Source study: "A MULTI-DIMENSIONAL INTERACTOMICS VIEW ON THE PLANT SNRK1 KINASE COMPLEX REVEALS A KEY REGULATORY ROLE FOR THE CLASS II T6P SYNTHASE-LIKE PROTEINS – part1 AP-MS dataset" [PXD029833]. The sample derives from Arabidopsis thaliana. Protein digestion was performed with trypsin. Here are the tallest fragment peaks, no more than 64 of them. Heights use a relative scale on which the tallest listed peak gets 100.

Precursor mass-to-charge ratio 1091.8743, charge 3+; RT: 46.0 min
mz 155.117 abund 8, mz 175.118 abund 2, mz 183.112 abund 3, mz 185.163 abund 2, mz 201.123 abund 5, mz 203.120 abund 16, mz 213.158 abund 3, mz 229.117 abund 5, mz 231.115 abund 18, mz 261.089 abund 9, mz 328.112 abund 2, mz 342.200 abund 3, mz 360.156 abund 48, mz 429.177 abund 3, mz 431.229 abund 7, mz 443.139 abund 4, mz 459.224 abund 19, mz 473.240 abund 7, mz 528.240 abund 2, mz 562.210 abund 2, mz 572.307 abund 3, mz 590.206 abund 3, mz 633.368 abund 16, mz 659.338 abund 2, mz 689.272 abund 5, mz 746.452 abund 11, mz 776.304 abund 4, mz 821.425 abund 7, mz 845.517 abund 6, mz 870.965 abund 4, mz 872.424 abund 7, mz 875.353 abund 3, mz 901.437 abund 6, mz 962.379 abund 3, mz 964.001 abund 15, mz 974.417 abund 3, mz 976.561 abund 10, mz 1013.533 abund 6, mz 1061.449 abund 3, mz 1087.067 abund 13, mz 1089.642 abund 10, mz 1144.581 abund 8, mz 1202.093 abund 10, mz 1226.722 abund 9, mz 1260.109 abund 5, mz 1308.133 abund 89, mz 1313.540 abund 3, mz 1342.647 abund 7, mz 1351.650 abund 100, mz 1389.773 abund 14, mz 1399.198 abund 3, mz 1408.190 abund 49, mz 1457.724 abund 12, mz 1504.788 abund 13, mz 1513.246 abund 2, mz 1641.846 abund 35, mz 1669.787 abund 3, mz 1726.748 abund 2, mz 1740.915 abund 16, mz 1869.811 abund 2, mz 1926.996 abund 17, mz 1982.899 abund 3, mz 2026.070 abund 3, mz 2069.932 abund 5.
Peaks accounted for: 175.118 (y1 +R), 633.368 (y5), 746.452 (y6 +L), 845.517 (y7 +V), 976.561 (y8 +M), 1089.642 (y9 +L), 1389.773 (y11 +YH), 1504.788 (y12 +D), 1641.846 (y13 +H), 821.425 (y13^2), 1740.915 (y14 +V), 870.965 (y14^2), 1926.996 (y15 +W), 964.001 (y15^2), 2026.070 (y16 +V), 1013.533 (y16^2), 1087.067 (y17^2 +F), 1144.581 (y18^2 +D), 1202.093 (y19^2 +D), 1308.133 (y21^2 +PD), 1351.650 (y22^2 +S), 1408.190 (y23^2 +I), 1457.724 (y24^2 +V), 231.115 (b2 +VM), 360.156 (b3 +E), 459.224 (b4 +V), 572.307 (b5 +I), 659.338 (b6 +S), 1342.647 (y22-H2O^2), 1513.246 (y25-H2O^2), 203.120 (a2), 431.229 (a4), 183.112 (int(IS-H2O)), 185.163 (int(VI-CO)), 201.123 (int(IS)), 213.158 (int(VI)), 229.117 (int(EV)), 261.089 (int(ME)), 328.112 (int(PDD)), 342.200 (int(EVI)), 443.139 (int(PDDD)), 473.240 (int(MEVI)), 590.206 (int(PDDDF)), 689.272 (int(PDDDFV))
Likeliest peptide: VMEVISPDDDFVWVHDYHLMVLPTFLR
Reliability: 99%
Modified residues: none; Chemical formula: C153H225N35O41S2; Mass error: -0.9 ppm; Intensity explained: 89%; Backbone bonds with an ion: 20 of 26; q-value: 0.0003; Protein match: Alpha,alpha-trehalose-phosphate synthase [UDP-forming] 5 (TPS5, O23617); Location: 191-217; Order not shown by the fragments: V1-M2, P7-D8, Y17-H18, P23-L26